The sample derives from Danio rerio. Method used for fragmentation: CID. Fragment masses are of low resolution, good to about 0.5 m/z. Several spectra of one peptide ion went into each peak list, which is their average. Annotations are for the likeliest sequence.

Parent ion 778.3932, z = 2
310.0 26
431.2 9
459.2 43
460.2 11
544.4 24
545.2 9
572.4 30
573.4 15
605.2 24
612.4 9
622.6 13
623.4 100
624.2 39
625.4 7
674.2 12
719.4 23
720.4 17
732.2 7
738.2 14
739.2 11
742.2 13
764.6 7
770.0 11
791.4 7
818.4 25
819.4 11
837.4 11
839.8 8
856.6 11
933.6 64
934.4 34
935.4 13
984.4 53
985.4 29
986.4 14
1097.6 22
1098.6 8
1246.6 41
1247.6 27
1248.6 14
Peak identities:
y2: 310.0
y5: 623.4
y6: 738.2
y7: 837.4
y8: 984.4
y9: 1097.6
b4: 459.2
b5: 572.4
b6: 719.4
b7: 818.4
b8: 933.6
b11: 1246.6
y5-H2O: 605.2
a4: 431.2
a5: 544.4
b4 13C: 460.2
b5 13C: 573.4
b7 13C: 819.4
b8 13C: 934.4
y8 13C: 985.4
y9 13C: 1098.6
b11 13C: 1247.6
Interpretation: Q[-17.0265]PIHIFVDPTDYK
P(correct): 0.99
Next best: none
Mods: cyclisation to pyroglutamate on Q1; Molecular formula: C74H106N16O21; Monoisotopic mass: 1554.7718 Da; Bonds covered: 6 of 12; Residues whose order the peaks leave open: Q1-H4, P9-D11, Y12-K13